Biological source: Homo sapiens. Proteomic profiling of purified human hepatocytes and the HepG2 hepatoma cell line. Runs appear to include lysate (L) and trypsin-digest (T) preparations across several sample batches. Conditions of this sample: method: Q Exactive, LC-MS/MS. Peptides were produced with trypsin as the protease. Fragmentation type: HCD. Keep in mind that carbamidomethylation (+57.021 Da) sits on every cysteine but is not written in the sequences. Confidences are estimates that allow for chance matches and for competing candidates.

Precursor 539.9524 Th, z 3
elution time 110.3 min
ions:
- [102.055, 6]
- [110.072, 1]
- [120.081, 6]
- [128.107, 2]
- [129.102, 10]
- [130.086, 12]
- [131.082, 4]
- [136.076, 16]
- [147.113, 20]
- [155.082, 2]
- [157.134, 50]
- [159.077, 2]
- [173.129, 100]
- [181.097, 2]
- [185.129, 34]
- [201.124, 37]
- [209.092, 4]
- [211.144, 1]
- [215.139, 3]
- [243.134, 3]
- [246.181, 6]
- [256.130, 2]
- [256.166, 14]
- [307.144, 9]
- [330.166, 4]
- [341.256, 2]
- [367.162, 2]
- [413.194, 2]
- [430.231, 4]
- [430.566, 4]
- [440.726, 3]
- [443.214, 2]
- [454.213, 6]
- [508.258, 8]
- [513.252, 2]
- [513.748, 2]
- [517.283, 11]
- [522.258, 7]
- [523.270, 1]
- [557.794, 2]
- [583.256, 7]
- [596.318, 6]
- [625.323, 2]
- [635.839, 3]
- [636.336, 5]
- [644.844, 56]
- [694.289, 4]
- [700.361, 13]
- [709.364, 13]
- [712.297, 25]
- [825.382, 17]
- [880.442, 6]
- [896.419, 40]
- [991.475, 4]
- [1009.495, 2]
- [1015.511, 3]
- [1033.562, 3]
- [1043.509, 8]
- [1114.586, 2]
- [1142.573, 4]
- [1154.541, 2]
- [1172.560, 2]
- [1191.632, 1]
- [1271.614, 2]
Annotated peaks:
mz,ion
147.113,y1 +K
246.181,y2 +V
1033.562,y8
517.283,y8(2+)
1191.632,y10 +GT
596.318,y10(2+)
644.844,y11(2+) +P
430.231,y11(3+)
709.364,y12(2+) +E
201.124,b2 +SL
330.166,b3 +E
129.102,y1-H2O
130.086,y1-NH3
635.839,y11-H2O(2+)
636.336,y11-NH3(2+)
700.361,y12-H2O(2+)
173.129,a2
131.082,internal GT-CO
155.082,internal PG
159.077,internal GT
215.139,internal LE-CO
243.134,internal LE
256.130,internal PGT
625.323,internal PRWAN
102.055,E immonium
136.076,Y immonium
430.566,y11(3+) 13C
Proposed peptides: {"SLEPGTPRWANYVK": "90%"}
Modified residues: none
Molecular formula: C74H112N20O21
Calculated mass: 1616.8311 Da
Error: +2.6 ppm
Matched intensity: 54%
Neutral mass: 1616.835 Da
Residues whose order the peaks leave open: S1-L2, G5-T6, P7-Y12